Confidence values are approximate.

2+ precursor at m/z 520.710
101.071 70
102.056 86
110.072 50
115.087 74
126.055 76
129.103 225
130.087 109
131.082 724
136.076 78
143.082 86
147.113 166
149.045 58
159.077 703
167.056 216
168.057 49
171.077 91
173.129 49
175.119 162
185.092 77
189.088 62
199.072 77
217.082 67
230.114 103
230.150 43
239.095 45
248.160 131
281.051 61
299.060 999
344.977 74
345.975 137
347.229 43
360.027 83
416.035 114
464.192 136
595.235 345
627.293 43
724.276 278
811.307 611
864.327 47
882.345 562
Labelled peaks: 175.119 = y1 +R, 464.192 = y3 +C(cam)E, 595.235 = y4 +M, 724.276 = y5 +E, 811.307 = y6 +S, 882.345 = y7 +A, 159.077 = b2 +SA, 230.114 = b3 +A, 864.327 = y7-H2O, 131.082 = a2, 115.087 = AA-CO internal, 143.082 = AA internal, 189.088 = SE-CO internal, 199.072 = SE-H2O internal, 217.082 = SE internal, 102.056 = immonium E
Match: SAASEMC(cam)ER, probability 99%
Chemical formula: C38H65N13O17S2 | Calculated mass: 1039.4063 Da | Explained intensity: 57% | Bond coverage: 6 of 8 | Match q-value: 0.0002 | From protein: Paraflagellar rod component, putative (Tb11.01.5100, Q382I7) | Organism: Trypanosoma brucei | Neutral mass: 1039.405 Da

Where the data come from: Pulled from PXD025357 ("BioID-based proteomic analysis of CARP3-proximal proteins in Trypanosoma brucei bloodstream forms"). The sample originates from Trypanosoma brucei. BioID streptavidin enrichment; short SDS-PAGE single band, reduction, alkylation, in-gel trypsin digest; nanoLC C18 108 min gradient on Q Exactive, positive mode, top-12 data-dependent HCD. Conditions of this sample: material: cells; time: bloodstream form. Digestion protease: trypsin. Spectra were acquired on Q Exactive. Charge deconvolution was applied to those fragments whose charge was readable.